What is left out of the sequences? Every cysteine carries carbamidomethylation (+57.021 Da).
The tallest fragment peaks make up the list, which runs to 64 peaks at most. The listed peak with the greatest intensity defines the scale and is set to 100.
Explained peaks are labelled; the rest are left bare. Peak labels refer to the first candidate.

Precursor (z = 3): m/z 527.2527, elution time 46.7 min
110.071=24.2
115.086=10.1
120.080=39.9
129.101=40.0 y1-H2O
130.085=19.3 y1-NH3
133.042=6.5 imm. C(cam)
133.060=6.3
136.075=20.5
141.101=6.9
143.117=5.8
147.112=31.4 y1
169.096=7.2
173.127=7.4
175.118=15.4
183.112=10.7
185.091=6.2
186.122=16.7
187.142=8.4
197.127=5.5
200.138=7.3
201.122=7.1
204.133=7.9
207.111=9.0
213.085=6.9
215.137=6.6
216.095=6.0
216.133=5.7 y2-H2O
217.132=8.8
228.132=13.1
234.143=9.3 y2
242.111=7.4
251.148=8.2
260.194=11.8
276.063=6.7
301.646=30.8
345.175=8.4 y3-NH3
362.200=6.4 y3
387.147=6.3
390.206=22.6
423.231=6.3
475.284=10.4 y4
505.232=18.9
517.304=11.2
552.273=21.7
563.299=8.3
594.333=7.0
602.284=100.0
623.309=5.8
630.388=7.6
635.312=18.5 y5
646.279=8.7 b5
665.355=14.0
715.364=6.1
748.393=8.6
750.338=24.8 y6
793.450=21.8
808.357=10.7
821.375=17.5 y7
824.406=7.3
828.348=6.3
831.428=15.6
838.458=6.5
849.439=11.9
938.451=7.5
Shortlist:
1. MKQEELADCLQSK [secure, 99%]
Modified residues: only the fixed ones | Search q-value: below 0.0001 | Neutral mass: 1578.736 Da | Residues whose order the peaks leave open: M1-E5
Likely also present: LTHAEITTLPDNTR (3+), giving y1 175.118, b2 215.137, y3 390.206, b4 423.231, y4 505.232, b5 552.273, y5 602.284, b6 665.355, y6 715.364

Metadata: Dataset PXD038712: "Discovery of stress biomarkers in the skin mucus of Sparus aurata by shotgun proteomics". The analysed material came from Sparus aurata. The sample: material: skin mucus; treatment: repeated net-handling. Proteins were proteolysed with trypsin. Note that the instrument was Q Exactive.